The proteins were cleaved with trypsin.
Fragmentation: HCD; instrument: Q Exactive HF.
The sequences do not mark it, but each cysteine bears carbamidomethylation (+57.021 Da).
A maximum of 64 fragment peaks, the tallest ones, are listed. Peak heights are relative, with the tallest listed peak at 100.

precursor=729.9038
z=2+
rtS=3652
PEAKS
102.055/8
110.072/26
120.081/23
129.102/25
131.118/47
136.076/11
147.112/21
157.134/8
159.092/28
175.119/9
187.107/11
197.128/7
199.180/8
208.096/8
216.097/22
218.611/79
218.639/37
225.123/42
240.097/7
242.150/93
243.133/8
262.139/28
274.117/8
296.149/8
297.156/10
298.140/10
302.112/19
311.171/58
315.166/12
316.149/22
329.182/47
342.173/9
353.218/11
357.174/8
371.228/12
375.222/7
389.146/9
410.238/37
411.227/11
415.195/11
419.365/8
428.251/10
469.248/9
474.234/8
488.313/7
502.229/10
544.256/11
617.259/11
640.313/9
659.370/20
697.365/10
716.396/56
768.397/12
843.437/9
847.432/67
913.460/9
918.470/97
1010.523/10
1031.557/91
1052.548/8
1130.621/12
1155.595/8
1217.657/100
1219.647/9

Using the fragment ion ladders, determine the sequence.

The precursor has m/z 729.9038 and charge 2+, which gives a neutral mass of 1457.793 Da.

Take water plus a proton (19.018) as the start and read the y series from the C-terminus:
y1 147.112: +128.094 = K
y2 262.139: +115.027 = D
y3 375.222: +113.083 = L/I
y4 488.313: +113.091 = L/I
y6 659.370: +171.057 = a gap consistent with G + N
y7 716.396: +57.026 = G
y8 847.432: +131.036 = M
y9 918.470: +71.038 = A
y10 1031.557: +113.087 = L/I
y11 1130.621: +99.064 = V
y12 1217.657: +87.036 = S
From the last y ion to the whole peptide (MH+): 241.14 = a gap consistent with L/I + Q

b ions, from the N-terminus, starting at a proton (1.007):
b2 242.150: +241.143 = a gap consistent with L/I + Q
b3 329.182: +87.032 = S
b4 428.251: +99.069 = V

These steps get as far as [gap 241.143]SVLAMG[gap 171.057]LLDK, leaving the gaps open. L is written for L/I.

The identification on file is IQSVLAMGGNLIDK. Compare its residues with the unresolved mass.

IQ weighs 241.143, for the gap of 241.143.
GN weighs 171.064, for the gap of 171.057.
The whole peptide comes to 1457.791 Da, against 1457.793 measured.

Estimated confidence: confident
Explained peaks:
| m/z | ion |
|---|---|
| 1217.657 | y12 |
| 918.470 | y9 |
| 242.150 | b2 |
| 1031.557 | y10 |
| 847.432 | y8 |
| 311.171 | b3-H2O |
| 716.396 | y7 |
| 329.182 | b3 |
| 225.123 | b2-NH3 |
| 410.238 | b4-H2O |
| 262.139 | y2 |
| 129.102 | y1-H2O |
| 216.097 | internal QS |
| 147.112 | y1 |
| 659.370 | y6 |
| 1130.621 | y11 |
| 315.166 | internal QSV |
| 371.228 | internal SVLA |
| 411.227 | b4-NH3 |
| 187.107 | internal SV |
| 297.156 | internal QSV-H2O |
| 428.251 | b4 |
| 488.313 | y4 |
| 375.222 | y3 |